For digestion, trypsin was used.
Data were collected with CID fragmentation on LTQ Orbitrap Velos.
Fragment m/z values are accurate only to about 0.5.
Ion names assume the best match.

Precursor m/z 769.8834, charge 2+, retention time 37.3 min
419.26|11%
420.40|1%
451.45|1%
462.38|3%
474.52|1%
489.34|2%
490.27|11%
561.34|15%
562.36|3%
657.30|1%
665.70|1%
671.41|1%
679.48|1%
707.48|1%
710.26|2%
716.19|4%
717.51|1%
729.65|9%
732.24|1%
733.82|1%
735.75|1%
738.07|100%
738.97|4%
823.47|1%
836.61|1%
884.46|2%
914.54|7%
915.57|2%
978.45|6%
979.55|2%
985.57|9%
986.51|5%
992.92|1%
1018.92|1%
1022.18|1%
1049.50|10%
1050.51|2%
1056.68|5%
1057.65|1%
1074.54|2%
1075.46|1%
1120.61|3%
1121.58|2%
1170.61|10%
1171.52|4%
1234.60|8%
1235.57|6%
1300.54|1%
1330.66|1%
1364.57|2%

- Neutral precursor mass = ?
  From (m/z − 1.00728) × 2 we get 1537.752 Da.

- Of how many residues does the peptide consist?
  Residues: 10.

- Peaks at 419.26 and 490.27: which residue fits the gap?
  Subtraction gives 71.01, which matches the residue mass of alanine (A) (71.04).

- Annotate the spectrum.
  561.34: y4, 1049.50: y8, 419.26: b1, 490.27: b2, 978.45: b6, 1234.60: b8-NH3, 462.38: a2, 420.40: b1+i, 562.36: y4+i, 979.55: b6+i, 1050.51: y8+i, 1235.57: b8-NH3+i

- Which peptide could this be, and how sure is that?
  [iTRAQ8plex]-NAPEM[Oxidation]DC[Carbamidomethyl]LIR (high, 99%)

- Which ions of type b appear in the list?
  b1, b2 and b6.

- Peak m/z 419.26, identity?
  For m/z 419.26, the assignment is b1: the first residue (N), charge 1+.